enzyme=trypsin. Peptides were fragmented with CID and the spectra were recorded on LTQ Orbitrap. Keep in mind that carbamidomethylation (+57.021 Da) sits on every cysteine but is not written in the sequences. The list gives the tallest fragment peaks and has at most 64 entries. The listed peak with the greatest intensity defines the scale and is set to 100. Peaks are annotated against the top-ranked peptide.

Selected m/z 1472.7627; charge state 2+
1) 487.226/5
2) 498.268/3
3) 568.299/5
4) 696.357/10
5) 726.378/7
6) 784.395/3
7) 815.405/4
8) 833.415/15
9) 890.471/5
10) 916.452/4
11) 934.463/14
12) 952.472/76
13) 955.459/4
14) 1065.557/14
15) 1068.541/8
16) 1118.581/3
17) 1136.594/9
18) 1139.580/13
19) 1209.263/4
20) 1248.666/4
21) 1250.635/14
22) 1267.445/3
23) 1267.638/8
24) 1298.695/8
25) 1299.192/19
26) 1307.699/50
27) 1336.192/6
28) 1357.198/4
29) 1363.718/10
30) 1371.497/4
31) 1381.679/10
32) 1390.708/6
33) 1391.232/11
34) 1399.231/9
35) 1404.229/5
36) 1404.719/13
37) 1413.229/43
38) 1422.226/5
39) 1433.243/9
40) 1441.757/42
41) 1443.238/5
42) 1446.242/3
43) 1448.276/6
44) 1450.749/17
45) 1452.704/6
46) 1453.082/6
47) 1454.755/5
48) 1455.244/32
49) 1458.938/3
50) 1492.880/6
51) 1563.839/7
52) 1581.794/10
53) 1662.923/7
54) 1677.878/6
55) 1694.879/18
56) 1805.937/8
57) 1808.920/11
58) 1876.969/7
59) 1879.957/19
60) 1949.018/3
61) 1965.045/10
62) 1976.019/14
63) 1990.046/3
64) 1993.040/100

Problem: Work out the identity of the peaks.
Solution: 498.268: y4 | 726.378: y6 | 952.472: y8 | 1065.557: y9 | 1136.594: y10 | 1250.635: y11 | 1363.718: y12 | 1563.839: y14 | 1677.878: y15 | 1805.937: y17 | 1876.969: y18 | 1990.046: y19 | 1307.699: y25^2 | 1422.226: y27^2 | 487.226: b4 | 784.395: b7 | 955.459: b9 | 1068.541: b10 | 1139.580: b11 | 1267.638: b13 | 1381.679: b14 | 1581.794: b16 | 1694.879: b17 | 1808.920: b18 | 1879.957: b19 | 1993.040: b20 | 1413.229: b27^2 | 934.463: y8-18 | 1118.581: y10-18 | 1298.695: y25-18^2 | 1299.192: y25-17^2 | 1976.019: b20-17 | 1336.192: b26-17^2 | 1404.229: b27-18^2 | 1404.719: b27-17^2 | 1965.045: a20 | 568.299: internal PEEVI | 696.357: internal PEEVIQ

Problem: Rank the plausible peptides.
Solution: TNDRPSIGNLAGANSLLNALPEEVIQHT
Confidence: 0.99

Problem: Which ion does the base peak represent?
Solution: The identity of the m/z 1993.040 peak is b20: the first 20 residues (TNDRPSIGNLAGANSLLNAL), charge 1+.

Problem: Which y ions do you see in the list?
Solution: y4, y6, y8, y9, y10, y11, y12, y14, y15, y17, y18, y19, y25 and y27.

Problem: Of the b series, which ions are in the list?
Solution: b4, b7, b9, b10, b11, b13, b14, b16, b17, b18, b19, b20 and b27.

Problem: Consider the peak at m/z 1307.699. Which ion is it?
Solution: The peak at m/z 1307.699 belongs to y25^2, i.e. the last 25 residues (RPSIGNLAGANSLLNALPEEVIQHT), charge 2+.